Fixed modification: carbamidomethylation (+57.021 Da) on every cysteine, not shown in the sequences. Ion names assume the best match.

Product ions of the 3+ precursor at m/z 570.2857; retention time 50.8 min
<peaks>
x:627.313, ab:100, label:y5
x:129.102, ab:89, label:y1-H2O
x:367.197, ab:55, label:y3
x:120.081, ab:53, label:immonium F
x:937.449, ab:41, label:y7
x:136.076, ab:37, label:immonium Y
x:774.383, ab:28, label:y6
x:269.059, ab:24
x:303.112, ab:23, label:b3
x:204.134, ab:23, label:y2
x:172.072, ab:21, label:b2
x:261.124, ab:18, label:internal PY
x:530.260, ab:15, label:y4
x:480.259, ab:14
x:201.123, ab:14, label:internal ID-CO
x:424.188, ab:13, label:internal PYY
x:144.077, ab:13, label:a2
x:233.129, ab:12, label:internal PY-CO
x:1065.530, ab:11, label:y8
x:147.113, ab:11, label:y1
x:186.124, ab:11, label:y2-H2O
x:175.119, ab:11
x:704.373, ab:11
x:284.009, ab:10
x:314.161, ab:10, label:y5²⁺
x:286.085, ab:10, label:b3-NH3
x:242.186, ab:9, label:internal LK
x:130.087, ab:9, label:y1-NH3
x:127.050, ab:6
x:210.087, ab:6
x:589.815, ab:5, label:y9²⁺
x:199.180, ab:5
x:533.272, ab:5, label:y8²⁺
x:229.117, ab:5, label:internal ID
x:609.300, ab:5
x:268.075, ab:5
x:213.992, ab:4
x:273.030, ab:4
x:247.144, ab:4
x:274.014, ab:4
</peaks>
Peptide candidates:
  NGMIDLKYFPYYGK (99%)
Calculated mass: 1707.8331 Da
Explained intensity: 85%
Bonds covered: 11 of 13
Taxon: Homo sapiens
Measured neutral mass: 1707.835 Da

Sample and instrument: The origin of the sample is Homo sapiens. For these spectra the fragmentation method was HCD.